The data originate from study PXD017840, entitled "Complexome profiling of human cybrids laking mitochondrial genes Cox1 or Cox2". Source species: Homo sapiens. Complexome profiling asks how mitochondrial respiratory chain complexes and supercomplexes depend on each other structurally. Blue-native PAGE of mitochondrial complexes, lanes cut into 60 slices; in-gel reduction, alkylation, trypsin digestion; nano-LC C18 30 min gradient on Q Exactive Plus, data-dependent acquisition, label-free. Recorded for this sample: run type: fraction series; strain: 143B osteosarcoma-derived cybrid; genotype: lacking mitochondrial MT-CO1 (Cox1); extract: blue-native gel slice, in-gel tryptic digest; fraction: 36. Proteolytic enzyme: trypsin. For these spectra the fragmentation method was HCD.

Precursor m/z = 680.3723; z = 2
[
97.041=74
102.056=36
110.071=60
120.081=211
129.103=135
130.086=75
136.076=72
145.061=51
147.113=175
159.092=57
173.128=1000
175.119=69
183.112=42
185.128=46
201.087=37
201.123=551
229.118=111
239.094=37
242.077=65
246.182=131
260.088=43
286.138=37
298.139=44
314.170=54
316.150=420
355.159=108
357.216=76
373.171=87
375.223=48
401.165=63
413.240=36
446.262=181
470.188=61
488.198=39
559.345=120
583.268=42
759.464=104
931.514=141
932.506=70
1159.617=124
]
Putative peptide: SLDLD[+57.0215]SIIAEVK - probable
Modified residues: carbamidomethylation on D5
Theoretical neutral mass: 1358.7293 Da
Share of listed intensity explained: 85%
Bond coverage: 9 of 11
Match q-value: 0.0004
Protein: Keratin, type II cytoskeletal 1 (KRT1, P04264)
Residues whose order the peaks leave open: S1-L2, S6-I7
Labelled peaks: y1 (147.113), y2 (246.182), y3 (375.223), y4 (446.262), y5 (559.345), y7 (759.464), y8 (931.514), y10 (1159.617), b2 (201.123), b3 (316.150), y1-H2O (129.103), y1-NH3 (130.086), y3-H2O (357.216), b2-H2O (183.112), b3-H2O (298.139), b5-H2O (583.268), a2 (173.128), internal IA (185.128), internal AE (201.087), internal LD (229.118), internal D[+57.0215]S-H2O (242.077), internal D[+57.0215]S (260.088), internal LD[+57.0215] (286.138), internal IAE (314.170), internal LD[+57.0215]S-H2O (355.159), internal LD[+57.0215]S (373.171), internal DLD[+57.0215] (401.165), internal IAEV (413.240), internal DLD[+57.0215]S (488.198), imm E (102.056)